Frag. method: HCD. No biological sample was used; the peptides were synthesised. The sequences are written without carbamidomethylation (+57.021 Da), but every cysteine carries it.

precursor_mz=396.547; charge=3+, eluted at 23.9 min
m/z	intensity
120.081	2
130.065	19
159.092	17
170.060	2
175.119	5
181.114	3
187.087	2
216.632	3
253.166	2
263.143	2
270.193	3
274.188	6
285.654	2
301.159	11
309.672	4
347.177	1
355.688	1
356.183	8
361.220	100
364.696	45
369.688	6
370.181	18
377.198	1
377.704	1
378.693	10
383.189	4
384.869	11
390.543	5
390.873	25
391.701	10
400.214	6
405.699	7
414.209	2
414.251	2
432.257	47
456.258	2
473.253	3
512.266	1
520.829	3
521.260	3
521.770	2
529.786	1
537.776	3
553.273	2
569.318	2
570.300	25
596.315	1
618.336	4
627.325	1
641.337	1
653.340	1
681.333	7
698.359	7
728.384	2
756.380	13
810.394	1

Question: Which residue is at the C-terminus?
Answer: R (arginine).

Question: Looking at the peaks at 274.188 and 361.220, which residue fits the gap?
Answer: Delta = 87.032; match: serine (S) (residue mass 87.032).

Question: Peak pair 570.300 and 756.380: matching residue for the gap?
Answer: Observed 186.080, residue mass 186.079, matched to tryptophan (W).

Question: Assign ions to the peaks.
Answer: y1+ +R at 175.119, y2+ +V at 274.188, y3+ +S at 361.220, y3++ at 181.114, y4+ +A at 432.257, y4++ at 216.632, y5+ +W at 618.336, y5++ at 309.672, y9++ at 537.776, b2+ +LR at 270.193, b4+ +EG at 456.258, b5+ +N at 570.300, b5++ at 285.654, b6+ +W at 756.380, b6++ at 378.693, b7++ +A at 414.209, y5-NH3++ at 301.159, b2-NH3+ at 253.166, b5-NH3+ at 553.273, b6-H2O++ at 369.688, b6-NH3++ at 370.181, b7-NH3+ at 810.394, b7-NH3++ at 405.699, a6+ at 728.384, parent-H2O+++ at 390.543, parent-NH3+++ at 390.873, immonium W at 159.092

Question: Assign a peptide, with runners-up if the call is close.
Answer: {"LREGNWASVR": 0.99}

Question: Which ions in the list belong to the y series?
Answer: y1, y2, y3, y4, y5 and y9.

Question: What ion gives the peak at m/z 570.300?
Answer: The ion b5+ accounts for m/z 570.300: the first 5 residues (LREGN), charge 1+.

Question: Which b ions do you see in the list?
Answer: b2, b4, b5, b6 and b7.

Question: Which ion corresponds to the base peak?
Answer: What appears at m/z 361.220 is y3+, namely the last 3 residues (SVR), charge 1+.